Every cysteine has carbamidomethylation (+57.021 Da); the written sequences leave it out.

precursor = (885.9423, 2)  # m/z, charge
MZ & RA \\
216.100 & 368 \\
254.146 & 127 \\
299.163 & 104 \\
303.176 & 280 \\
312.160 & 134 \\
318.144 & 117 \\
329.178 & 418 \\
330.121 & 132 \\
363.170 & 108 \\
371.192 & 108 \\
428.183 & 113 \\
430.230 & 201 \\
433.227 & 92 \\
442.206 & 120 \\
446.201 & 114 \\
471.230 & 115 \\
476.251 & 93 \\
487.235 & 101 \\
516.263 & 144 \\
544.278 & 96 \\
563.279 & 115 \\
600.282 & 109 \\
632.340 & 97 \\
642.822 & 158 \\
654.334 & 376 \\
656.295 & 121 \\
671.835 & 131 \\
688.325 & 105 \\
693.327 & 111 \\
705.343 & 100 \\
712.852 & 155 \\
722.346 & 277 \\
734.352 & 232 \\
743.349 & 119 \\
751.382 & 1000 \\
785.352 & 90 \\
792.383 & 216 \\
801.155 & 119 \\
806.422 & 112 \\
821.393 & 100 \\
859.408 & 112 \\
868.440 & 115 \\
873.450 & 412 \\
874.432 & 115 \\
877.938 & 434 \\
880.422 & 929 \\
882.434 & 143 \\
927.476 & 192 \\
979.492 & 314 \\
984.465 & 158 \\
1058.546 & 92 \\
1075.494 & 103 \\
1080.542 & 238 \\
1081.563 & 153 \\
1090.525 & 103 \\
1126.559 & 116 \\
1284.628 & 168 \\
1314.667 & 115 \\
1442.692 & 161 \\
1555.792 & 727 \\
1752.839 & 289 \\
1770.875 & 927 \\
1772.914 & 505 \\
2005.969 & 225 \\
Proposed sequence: SQLTGGFTVEPVHDGAR
Match probability: 99%
Modified residues: none; Molecular formula: C76H119N23O26; Calculated monoisotopic mass: 1769.8697 Da; Precursor error: +0.2 ppm; Intensity explained: 55%; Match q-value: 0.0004; Source protein: Basement membrane-specific heparan sulfate proteoglycan core protein (Hspg2, Q05793); Residues: 1365-1381; Taxon: Mus musculus; Neutral mass: 1769.870 Da; Residues whose order the peaks leave open: S1-Q2, V12-D14, G15-R17
Peak identities: 303.176 = y3+; 654.334 = y6+; 751.382 = y7+; 880.422 = y8+; 979.492 = y9+; 1080.542 = y10+; 1284.628 = y12+; 642.822 = y12++; 1442.692 = y14+; 1555.792 = y15+; 216.100 = b2+; 329.178 = b3+; 430.230 = b4+; 544.278 = b6+; 792.383 = b8+; 734.352 = y7-NH3+; 712.852 = y14-H2O++; 312.160 = b3-NH3+; 873.450 = b9-H2O+; 874.432 = b9-NH3+; 1770.875 = precursor+

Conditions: This sample is of Mus musculus origin. Conditions of this sample: material: sperm from caudal epididymis; time: 8 weeks old; multiplexed genotypes: Tmem232 knockout and wild type. The proteins had been digested by trypsin. The mass spectrometer was timsTOF Pro. Charge deconvolution was applied to those fragments whose charge was readable.